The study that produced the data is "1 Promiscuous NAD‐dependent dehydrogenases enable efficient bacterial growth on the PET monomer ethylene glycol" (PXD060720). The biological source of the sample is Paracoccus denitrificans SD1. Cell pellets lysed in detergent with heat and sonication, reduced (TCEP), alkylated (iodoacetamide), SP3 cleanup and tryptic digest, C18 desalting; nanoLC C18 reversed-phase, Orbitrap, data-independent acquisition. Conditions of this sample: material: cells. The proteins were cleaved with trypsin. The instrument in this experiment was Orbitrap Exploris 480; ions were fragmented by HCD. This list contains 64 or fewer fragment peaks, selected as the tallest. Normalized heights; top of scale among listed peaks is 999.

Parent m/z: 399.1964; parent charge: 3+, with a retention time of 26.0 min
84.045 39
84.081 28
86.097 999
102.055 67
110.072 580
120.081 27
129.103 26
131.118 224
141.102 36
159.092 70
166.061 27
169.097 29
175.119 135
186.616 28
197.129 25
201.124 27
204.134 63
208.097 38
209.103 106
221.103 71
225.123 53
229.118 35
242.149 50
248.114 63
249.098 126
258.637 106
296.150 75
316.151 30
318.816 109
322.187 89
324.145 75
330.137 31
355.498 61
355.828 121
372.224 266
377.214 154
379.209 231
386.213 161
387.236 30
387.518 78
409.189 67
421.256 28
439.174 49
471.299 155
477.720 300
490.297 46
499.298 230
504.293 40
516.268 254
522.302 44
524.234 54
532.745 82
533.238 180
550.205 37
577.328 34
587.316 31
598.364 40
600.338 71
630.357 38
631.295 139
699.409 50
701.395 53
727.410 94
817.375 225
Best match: LQHWDHGFR (prob. 0.99)
Modified residues: none
Precursor error: -0.8 ppm
Explained intensity: 57%
Backbone bonds with an ion: 7 of 8
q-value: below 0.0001
Protein's organism: Paracoccus denitrificans
Observed mass: 1194.567 Da
Interpreted peaks: [(84.05, "Q-17 immonium"), (86.10, "L/I immonium"), (110.07, "H immonium"), (120.08, "F immonium"), (159.09, "W immonium"), (175.12, "y1"), (225.12, "b2-17"), (242.15, "b2"), (258.64, "y4^2"), (296.15, "int HW-28"), (316.15, "y5^2"), (318.82, "y7^3"), (322.19, "y2"), (324.15, "int HW"), (379.21, "b3"), (409.19, "b6^2"), (439.17, "int HWD"), (477.72, "y7^2"), (516.27, "y4"), (532.75, "y8-18^2"), (533.24, "y8-17^2"), (631.30, "y5"), (817.38, "b6")]
Likely also present: RTGAIVEVPAGK (3+, m/z 399.90): y2 204.13, y4 372.22, b4 386.21, b5 499.30, b6 598.36, y6 600.34, y7 699.41, b7 727.41